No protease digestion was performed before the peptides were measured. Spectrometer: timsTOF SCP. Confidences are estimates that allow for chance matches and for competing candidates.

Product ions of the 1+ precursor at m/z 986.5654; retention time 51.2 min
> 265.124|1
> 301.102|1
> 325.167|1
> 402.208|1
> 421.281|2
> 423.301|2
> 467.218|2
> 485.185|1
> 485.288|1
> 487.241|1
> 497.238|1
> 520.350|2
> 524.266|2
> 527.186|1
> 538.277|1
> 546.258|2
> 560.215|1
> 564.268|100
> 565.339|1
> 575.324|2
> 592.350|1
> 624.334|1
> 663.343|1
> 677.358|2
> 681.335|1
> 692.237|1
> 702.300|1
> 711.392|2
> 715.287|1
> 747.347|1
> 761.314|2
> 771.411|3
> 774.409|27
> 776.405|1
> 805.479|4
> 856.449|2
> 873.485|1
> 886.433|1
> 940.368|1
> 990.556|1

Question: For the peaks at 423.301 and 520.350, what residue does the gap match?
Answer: Gap 97.049: proline (P), residue mass 97.053.

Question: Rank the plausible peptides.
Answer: LVPLPPSTY
Conf.: confident

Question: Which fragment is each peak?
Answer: y2-18 (265.124), b4 (423.301), y4 (467.218), b5 (520.350), y5-18 (546.258), y5 (564.268), y6 (677.358), y7 (774.409), b8 (805.479), y8 (873.485)

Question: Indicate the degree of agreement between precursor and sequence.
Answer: m/z (calc) = 986.5557; error = +9.8 ppm.

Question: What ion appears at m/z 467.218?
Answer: m/z 467.218 = y4; the last 4 residues (PSTY), charge 1+.

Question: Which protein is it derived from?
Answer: Alpha-2-HS-glycoprotein (AHSG, P02765), residues 190 to 198.